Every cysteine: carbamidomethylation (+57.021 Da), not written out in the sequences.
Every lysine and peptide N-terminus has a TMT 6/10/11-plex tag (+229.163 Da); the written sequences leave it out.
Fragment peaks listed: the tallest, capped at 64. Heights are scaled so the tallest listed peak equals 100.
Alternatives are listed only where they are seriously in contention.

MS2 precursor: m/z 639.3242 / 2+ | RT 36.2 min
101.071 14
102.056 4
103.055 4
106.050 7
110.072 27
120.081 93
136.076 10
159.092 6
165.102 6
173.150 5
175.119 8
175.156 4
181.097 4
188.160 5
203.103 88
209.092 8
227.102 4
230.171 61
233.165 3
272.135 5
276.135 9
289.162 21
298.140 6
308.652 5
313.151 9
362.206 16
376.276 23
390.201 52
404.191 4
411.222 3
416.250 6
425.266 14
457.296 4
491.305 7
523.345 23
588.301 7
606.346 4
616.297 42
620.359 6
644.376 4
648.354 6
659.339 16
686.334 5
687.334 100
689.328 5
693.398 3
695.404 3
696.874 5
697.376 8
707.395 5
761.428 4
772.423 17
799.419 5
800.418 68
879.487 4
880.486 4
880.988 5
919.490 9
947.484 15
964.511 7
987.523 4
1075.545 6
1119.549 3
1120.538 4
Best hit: CPEALFQPS, probability 0.55; CPEAIFQPS, probability 0.45
Precursor neutral mass: 1276.634 Da
Fragment annotation under the best match:
y1: 106.050
y2: 203.103
b1: 390.201
b3: 616.297
b4: 687.334
b5: 800.418
b6: 947.484
b7: 1075.545
y3-H2O: 313.151
a1: 362.206
a3: 588.301
a4: 659.339
a5: 772.423
a6: 919.490
int(PE-H2O): 209.092
int(PE): 227.102
int(FQ): 276.135
int(PEA): 298.140
int(PEAL): 411.222
imm Q: 101.071
imm E: 102.056
imm F: 120.081
tag ion: 230.171

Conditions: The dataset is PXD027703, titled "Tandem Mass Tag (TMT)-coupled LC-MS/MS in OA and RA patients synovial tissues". organism=Homo sapiens. Conditions of this sample: run type: fraction series; material: synovial tissue; mixed groups: rheumatoid arthritis pools and osteoarthritis pools; extract: high pH reversed-phase peptide fraction. The sample was digested using trypsin. Instrument used: Q Exactive. Fragmentation used: HCD.